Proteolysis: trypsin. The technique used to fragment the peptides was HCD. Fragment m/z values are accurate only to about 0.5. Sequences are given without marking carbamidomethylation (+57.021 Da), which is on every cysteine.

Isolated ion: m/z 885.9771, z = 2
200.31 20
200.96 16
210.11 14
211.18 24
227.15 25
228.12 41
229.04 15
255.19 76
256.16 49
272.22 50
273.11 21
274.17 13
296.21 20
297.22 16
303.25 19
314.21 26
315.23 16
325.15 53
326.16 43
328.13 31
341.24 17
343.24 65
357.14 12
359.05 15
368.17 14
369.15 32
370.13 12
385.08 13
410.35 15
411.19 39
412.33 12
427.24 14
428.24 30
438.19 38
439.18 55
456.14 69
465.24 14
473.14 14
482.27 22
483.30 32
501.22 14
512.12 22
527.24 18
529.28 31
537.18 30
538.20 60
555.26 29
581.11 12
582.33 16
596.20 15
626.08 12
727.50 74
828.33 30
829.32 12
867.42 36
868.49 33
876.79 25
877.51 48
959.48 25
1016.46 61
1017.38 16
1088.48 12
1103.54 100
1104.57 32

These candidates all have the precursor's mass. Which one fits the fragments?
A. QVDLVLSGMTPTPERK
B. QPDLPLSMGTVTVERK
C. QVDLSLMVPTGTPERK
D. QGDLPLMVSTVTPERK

A, that is, QVDLVLSGMTPTPERK.

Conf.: 99%
Ions assigned: {"y10": 1103.54, "y6": 727.50, "b4": 456.14, "b3": 343.24, "y9": 1016.46, "b5-NH3": 538.20, "b4-NH3": 439.18, "b3-H2O": 325.15, "b2": 228.12, "b4-H2O": 438.19, "y10 iso1": 1104.57, "y4": 529.28, "y7": 828.33, "a4": 428.24, "b5": 555.26, "p-H2O^2+": 876.79, "y8": 959.48, "b2-NH3": 211.18, "a2": 200.31, "y2": 303.25, "a5": 527.24, "y9 iso1": 1017.38, "b2-H2O": 210.11, "y7 iso1": 829.32}